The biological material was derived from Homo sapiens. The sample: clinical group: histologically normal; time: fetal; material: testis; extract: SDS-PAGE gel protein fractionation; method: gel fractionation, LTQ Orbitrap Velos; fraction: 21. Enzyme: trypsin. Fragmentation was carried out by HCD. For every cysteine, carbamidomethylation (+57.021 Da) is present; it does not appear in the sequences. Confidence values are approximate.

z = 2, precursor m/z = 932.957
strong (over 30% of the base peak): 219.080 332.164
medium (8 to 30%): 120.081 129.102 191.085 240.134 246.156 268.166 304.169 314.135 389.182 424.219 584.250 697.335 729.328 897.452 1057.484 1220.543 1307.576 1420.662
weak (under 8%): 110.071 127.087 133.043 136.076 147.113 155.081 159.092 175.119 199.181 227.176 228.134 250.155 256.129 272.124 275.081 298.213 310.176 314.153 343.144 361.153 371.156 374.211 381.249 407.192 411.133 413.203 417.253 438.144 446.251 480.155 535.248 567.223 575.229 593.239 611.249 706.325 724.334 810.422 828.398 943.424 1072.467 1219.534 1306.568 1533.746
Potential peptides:
#1 M[+15.9949]AILLSYCSILCNYK: 99%
Modified residues: oxidation on M1 | Measured neutral mass: 1863.899 Da
Marked peaks: 332.164 [b3] | 219.080 [b2] | 584.250 [y4] | 697.335 [y5] | 191.085 [a2] | 1307.576 [y10] | 268.166 [b3-64] | 304.169 [a3] | 129.102 [y1-18] | 1220.543 [y9] | 424.219 [y3] | 1420.662 [y11] | 1057.484 [y8] | 897.452 [y7] | 1533.746 [y12] | 136.076 [imm(Y)] | 227.176 [int. IL] | 310.176 [y2] | 567.223 [y4-17] | 147.113 [y1] | 810.422 [y6] | 199.181 [int. IL-28] | 381.249 [b4-64] | 155.081 [b2-64] | 411.133 [int. SYC] | 407.192 [y3-17] | 314.153 [b3-18] | 275.081 [int. CN] | 343.144 [int. CSI-18] | 361.153 [int. CSI] | 298.213 [int. AIL] | 133.043 [imm(C(cam))] | 438.144 [int. CNY]